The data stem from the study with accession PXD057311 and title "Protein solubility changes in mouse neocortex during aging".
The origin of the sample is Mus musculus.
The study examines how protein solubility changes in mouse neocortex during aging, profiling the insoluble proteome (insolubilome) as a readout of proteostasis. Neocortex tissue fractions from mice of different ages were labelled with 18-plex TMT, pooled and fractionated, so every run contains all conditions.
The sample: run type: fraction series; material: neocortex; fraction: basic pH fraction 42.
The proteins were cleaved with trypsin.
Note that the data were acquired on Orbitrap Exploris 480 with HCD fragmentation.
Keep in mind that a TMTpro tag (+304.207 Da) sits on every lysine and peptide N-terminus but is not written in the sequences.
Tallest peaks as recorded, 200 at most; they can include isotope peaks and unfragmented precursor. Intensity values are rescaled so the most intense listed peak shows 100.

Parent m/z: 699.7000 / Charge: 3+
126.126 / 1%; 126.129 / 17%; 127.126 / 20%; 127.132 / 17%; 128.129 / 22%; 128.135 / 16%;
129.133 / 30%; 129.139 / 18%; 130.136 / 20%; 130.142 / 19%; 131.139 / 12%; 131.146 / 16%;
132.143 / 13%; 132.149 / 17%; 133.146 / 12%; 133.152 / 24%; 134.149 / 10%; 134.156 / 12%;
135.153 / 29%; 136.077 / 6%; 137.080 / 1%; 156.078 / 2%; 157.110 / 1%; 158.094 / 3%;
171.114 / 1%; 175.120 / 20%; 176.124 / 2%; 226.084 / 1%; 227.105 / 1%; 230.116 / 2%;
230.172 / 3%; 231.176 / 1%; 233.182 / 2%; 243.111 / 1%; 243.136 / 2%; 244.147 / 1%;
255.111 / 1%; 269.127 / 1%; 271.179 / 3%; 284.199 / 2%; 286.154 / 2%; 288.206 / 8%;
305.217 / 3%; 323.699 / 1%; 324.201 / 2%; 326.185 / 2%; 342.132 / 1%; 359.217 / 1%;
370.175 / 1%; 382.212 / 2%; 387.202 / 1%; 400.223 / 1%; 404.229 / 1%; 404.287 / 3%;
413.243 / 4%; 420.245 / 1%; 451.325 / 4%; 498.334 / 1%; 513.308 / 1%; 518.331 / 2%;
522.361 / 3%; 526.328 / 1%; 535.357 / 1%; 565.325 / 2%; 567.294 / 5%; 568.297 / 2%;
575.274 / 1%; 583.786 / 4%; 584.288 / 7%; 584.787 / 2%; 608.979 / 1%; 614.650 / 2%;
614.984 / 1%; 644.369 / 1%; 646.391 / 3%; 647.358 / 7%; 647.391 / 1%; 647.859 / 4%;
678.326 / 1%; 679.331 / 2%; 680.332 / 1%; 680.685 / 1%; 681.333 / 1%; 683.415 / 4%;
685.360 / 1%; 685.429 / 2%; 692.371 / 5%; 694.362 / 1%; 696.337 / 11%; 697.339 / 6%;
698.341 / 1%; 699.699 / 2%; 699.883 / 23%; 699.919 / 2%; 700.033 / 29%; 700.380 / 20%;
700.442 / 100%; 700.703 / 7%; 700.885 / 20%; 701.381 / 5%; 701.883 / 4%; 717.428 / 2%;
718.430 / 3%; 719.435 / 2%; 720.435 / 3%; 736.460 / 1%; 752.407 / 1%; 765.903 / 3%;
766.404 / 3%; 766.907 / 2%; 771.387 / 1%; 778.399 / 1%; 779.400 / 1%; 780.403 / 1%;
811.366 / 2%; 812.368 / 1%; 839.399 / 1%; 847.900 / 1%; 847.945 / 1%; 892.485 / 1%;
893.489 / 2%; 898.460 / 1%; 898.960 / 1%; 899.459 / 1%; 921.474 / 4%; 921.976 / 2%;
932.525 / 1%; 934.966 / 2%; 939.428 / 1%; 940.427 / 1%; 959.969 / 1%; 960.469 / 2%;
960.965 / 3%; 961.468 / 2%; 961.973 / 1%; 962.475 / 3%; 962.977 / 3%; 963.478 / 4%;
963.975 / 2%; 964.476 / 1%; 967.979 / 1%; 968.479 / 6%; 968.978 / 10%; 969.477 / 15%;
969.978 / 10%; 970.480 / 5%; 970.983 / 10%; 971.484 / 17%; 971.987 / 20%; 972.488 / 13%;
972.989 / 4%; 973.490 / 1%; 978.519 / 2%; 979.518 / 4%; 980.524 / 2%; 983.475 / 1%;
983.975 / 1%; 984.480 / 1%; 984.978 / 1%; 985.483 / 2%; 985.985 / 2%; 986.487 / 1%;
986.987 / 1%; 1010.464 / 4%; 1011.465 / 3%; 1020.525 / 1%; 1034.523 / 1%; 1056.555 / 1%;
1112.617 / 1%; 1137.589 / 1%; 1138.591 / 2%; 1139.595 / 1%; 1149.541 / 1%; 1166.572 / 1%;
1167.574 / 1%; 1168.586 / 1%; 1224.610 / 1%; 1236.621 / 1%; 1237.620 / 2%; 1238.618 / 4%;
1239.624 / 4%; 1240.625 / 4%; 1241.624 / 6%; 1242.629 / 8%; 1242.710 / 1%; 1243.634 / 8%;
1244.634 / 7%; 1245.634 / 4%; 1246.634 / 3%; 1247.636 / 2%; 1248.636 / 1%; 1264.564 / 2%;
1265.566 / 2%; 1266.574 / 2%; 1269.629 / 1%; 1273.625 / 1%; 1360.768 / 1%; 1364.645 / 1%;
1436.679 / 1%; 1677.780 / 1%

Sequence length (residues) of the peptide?
Number of residues: 15.

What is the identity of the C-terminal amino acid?
The residue is arginine (R).

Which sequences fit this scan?
VNQAVDRAQDEYTQR (secure, 99%)

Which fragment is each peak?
[(126.126, "reporter"), (126.129, "reporter"), (127.126, "reporter"), (127.132, "reporter"), (128.129, "reporter"), (128.135, "reporter"), (129.133, "reporter"), (129.139, "reporter"), (130.136, "reporter"), (130.142, "reporter"), (131.139, "reporter"), (131.146, "reporter"), (132.143, "reporter"), (132.149, "reporter"), (133.146, "reporter"), (133.152, "reporter"), (134.149, "reporter"), (134.156, "reporter"), (135.153, "reporter"), (136.077, "Y immonium"), (137.080, "Y immonium M+1"), (157.110, "y1-H2O"), (158.094, "y1-NH3"), (175.120, "y1"), (176.124, "y1 M+1"), (286.154, "y2-NH3"), (305.217, "whole tag"), (387.202, "y3-NH3"), (404.229, "y3"), (404.287, "b1"), (518.331, "b2"), (567.294, "y4"), (568.297, "y4 M+1"), (575.274, "y9-NH3^2"), (583.786, "y9^2"), (646.391, "b3"), (647.391, "b3 M+1"), (678.326, "y5-H2O"), (692.371, "b10-H2O^2"), (696.337, "y5"), (697.339, "y5 M+1"), (698.341, "y5 M+2"), (699.699, "precursor^3"), (717.428, "b4"), (765.903, "b11^2"), (766.404, "b11^2 M+1"), (766.907, "b11^2 M+2"), (811.366, "y6"), (812.368, "y6 M+1"), (939.428, "y7"), (940.427, "y7 M+1"), (1010.464, "y8"), (1011.465, "y8 M+1"), (1149.541, "y9-NH3"), (1166.572, "y9"), (1167.574, "y9 M+1"), (1168.586, "y9 M+2"), (1264.564, "y10-NH3"), (1265.566, "y10-NH3 M+1"), (1266.574, "y10-NH3 M+2")]

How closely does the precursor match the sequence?
The calculated m/z equals 699.6930; accordingly, the error equals +10.0 ppm.

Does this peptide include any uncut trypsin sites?
The number of missed sites is 1: after R7.

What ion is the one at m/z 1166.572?
m/z 1166.572, ion y9, the last 9 residues (RAQDEYTQR), charge 1+.

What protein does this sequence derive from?
Synaptic vesicle glycoprotein 2C (Sv2c, Q69ZS6), residues 30 to 44.